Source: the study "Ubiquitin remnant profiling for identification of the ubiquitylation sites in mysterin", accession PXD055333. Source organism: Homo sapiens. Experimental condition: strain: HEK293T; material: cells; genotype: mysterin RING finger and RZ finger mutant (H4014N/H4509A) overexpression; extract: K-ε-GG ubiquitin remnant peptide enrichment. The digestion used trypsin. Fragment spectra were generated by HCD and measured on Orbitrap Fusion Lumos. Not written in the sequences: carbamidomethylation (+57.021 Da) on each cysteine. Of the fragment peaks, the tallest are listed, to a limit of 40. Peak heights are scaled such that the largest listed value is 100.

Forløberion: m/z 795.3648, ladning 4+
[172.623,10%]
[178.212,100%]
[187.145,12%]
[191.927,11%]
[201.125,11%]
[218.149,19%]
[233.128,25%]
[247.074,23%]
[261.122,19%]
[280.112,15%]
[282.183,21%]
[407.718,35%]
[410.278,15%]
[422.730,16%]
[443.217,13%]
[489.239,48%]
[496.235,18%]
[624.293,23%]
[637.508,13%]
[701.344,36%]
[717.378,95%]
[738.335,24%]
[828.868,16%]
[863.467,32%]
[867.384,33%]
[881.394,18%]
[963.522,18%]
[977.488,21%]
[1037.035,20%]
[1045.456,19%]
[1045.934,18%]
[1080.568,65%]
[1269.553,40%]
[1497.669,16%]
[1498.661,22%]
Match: CFKPALPYLDVDMMDICK[+114.0429]ENGAYDAK [highly likely]
Modified residues: a diglycine remnant of ubiquitin on K18 | Formula: C138H212N34O44S4 | Precursor error: +0.7 ppm | Intensity explained: 54% | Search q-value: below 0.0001 | Protein's organism: Homo sapiens
Peak assignments: 717.378 = b(6), 1269.553 = y(10), 701.344 = b(12)-H2O++, 407.718 = b(7)++, 867.384 = y(8), 233.128 = internal-PY-CO, 738.335 = y(7), 247.074 = internal-DM, 624.293 = y(6), 1498.661 = y(12) isotope, 977.488 = b(8), 282.183 = internal-PAL, 261.122 = internal-PY, 218.149 = y(2), 496.235 = y(4), 1497.669 = y(12), 410.278 = internal-KPAL, 280.112 = a(2), 201.125 = y(2)-NH3